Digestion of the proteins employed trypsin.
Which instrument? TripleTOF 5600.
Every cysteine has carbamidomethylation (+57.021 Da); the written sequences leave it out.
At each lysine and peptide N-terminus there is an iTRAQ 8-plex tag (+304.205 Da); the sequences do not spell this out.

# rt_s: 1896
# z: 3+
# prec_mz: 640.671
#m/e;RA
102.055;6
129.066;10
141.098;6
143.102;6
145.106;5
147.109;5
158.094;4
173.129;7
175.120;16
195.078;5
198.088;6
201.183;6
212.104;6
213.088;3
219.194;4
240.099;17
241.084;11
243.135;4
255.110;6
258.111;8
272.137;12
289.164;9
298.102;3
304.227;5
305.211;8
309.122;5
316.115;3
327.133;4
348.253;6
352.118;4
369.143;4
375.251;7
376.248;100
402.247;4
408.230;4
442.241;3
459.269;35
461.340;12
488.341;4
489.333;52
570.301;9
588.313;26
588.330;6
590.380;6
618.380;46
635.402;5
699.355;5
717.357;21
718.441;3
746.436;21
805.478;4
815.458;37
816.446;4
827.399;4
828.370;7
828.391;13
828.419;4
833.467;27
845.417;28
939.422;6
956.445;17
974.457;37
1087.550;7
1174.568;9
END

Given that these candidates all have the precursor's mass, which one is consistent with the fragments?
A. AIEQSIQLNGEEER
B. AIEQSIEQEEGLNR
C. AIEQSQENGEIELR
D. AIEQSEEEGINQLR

AIEQSIEQEEGLNR, candidate B. Matched b and y ions by option: 9 for A, 15 for B, 8 for C and 8 for D.

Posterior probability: 99%
Marked peaks: immonium E = 102.055, y1-NH3+ = 158.094, y1+ = 175.120, int. EQ-H2O = 240.099, int. IE = 243.135, int. EQ = 258.111, y2-NH3+ = 272.137, y2+ = 289.164, int. EEG-H2O = 298.102, cleaved tag = 305.211, int. EEG = 316.115, a1+ = 348.253, b1+ = 376.248, y3+ = 402.247, y4-NH3+ = 442.241, y4+ = 459.269, a2+ = 461.340, b2+ = 489.333, y5-H2O+ = 570.301, y5+ = 588.313, a3+ = 590.380, b3+ = 618.380, y6-H2O+ = 699.355, y6+ = 717.357, a4+ = 718.441, b4+ = 746.436, a5+ = 805.478, b5-H2O+ = 815.458, b5-NH3+ = 816.446, y7-H2O+ = 827.399, y7-NH3+ = 828.391, b5+ = 833.467, y7+ = 845.417, y8-H2O+ = 956.445, y8+ = 974.457, y9+ = 1087.550, y10+ = 1174.568